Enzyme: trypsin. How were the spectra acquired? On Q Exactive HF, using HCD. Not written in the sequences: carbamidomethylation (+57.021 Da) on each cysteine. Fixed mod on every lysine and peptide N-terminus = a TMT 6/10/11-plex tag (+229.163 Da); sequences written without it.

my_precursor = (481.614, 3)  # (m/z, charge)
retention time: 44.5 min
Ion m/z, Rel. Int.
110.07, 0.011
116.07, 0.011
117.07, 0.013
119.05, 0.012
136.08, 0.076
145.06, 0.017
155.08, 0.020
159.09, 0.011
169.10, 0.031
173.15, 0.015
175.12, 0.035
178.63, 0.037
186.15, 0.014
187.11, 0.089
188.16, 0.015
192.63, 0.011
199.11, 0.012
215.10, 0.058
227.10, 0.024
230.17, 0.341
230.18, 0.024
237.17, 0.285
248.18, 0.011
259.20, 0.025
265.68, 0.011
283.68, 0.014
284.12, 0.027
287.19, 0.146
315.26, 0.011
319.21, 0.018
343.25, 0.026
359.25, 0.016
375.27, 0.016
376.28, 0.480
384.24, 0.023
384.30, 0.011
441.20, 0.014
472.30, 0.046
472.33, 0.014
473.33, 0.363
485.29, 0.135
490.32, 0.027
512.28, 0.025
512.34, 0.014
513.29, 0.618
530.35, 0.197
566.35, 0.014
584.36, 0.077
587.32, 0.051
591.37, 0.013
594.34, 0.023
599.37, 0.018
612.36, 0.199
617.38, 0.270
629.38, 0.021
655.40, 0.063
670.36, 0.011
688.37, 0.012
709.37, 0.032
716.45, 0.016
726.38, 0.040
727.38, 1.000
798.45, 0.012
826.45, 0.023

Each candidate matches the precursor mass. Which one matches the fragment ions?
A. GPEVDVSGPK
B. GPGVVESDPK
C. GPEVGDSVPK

The answer is A, GPEVDVSGPK. Count the b and y ions that match: 13 for A, 5 for B and 7 for C.

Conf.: 99%
Matched peaks: 727.38 -> b5, 513.29 -> b3, 376.28 -> y1, 473.33 -> y2, 230.17 -> whole tag, 237.17 -> y2^2, 617.38 -> y4, 612.36 -> b4, 530.35 -> y3, 287.19 -> b1, 485.29 -> a3, 187.11 -> internal VS, 584.36 -> a4, 215.10 -> internal VD, 709.37 -> b5-H2O, 169.10 -> internal VS-H2O, 259.20 -> a1, 227.10 -> internal PE, 594.34 -> b4-H2O, 826.45 -> b6, 384.24 -> b2, 155.08 -> internal GP, 599.37 -> y4-H2O, 145.06 -> internal SG, 716.45 -> y5, 359.25 -> y1-NH3, 441.20 -> internal PEVD, 512.34 -> y3-H2O, 117.07 -> internal SG-CO, 798.45 -> a6, 199.11 -> internal PE-CO, 265.68 -> y3^2